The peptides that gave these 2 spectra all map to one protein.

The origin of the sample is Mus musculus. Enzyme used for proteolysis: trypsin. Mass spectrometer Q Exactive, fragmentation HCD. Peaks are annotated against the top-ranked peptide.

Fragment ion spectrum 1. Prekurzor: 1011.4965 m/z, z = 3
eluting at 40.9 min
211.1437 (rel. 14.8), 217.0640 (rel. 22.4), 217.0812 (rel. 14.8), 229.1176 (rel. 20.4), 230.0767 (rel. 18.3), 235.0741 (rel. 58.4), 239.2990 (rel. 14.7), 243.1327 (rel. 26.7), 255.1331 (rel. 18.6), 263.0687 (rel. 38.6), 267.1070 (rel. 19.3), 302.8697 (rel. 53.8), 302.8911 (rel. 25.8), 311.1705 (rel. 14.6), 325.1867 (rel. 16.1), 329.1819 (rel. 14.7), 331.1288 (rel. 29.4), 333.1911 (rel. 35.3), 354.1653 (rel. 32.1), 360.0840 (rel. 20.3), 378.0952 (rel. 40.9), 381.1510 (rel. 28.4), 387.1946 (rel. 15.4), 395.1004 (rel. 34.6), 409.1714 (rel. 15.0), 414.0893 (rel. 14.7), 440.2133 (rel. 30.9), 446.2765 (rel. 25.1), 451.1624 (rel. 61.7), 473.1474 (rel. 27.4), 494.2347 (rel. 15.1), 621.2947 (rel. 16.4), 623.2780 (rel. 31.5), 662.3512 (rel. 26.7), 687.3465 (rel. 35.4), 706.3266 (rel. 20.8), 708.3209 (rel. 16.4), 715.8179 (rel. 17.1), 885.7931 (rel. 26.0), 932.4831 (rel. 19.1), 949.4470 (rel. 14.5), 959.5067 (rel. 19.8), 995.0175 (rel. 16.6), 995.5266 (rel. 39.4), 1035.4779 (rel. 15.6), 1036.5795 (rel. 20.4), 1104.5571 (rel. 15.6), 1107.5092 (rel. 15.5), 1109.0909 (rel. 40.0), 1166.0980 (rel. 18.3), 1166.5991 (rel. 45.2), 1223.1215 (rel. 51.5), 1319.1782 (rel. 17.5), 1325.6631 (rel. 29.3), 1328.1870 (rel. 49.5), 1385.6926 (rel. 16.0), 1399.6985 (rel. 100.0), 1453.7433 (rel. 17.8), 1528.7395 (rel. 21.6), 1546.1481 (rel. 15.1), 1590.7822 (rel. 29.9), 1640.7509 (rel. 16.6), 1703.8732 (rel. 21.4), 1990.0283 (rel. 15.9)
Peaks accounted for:
- 235.07: a2
- 263.07: b2
- 325.19: internal PLN
- 333.19: y2
- 360.08: b3-H2O
- 378.10: b3
- 440.21: internal DPLN
- 446.28: y3
- 662.35: y5
- 885.79: y23^3
- 959.51: y16^2
- 995.02: y17^2
- 1036.58: y8
- 1166.10: y20^2
- 1166.60: y20^2+i
- 1223.12: y21^2
- 1319.18: y23-H2O^2
- 1325.66: y11
- 1328.19: y23^2
- 1385.69: y24^2
- 1453.74: y12
- 1590.78: y13
- 1703.87: y14
Interpretation: N[Deamidated]M[Oxidation]DPLNDNIATLLHQSSDKFVSELWK
Certainty: high

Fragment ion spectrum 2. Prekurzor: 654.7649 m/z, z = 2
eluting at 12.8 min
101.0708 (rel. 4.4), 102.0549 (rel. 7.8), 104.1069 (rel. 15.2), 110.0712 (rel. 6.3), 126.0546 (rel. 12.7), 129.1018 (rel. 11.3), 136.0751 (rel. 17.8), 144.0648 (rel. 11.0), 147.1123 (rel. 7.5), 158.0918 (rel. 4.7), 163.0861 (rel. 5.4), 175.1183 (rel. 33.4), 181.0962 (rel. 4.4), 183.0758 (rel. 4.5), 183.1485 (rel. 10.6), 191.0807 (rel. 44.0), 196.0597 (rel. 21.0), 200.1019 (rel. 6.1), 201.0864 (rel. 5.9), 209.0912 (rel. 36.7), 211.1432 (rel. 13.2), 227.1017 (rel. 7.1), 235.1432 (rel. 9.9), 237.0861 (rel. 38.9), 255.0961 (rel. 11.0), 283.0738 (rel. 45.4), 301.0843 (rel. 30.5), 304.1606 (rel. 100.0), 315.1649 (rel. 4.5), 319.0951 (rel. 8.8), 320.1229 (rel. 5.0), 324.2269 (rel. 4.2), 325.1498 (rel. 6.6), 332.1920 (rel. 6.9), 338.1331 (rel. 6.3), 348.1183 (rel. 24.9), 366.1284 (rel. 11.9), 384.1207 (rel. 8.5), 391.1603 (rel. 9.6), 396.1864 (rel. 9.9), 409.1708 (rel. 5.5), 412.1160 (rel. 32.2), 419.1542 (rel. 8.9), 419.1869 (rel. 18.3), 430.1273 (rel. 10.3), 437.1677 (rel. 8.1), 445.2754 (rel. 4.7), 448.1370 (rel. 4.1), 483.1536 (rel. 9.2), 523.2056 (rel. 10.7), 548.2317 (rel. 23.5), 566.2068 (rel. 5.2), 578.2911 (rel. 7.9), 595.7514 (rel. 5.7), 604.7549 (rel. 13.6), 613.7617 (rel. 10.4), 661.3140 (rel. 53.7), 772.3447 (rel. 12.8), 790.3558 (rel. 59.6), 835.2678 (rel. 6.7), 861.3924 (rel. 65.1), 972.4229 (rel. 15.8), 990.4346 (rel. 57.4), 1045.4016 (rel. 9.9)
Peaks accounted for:
- 102.05: immonium E
- 144.06: a1
- 158.09: y1-NH3
- 175.12: y1
- 183.08: internal EA-H2O
- 201.09: internal EA
- 255.10: b2-CH4SO
- 301.08: b2-H2O
- 304.16: y2
- 319.10: b2
- 419.19: y3
- 430.13: b3-H2O
- 448.14: b3
- 548.23: y4
- 661.31: y5
- 772.34: y6-H2O
- 790.36: y6
- 861.39: y7
- 972.42: y8-H2O
- 990.43: y8
Interpretation: [Acetyl]-EM[Oxidation]EAELEDER
Certainty: fairly high

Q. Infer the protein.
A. Myosin-9 (Myh9, Q8VDD5).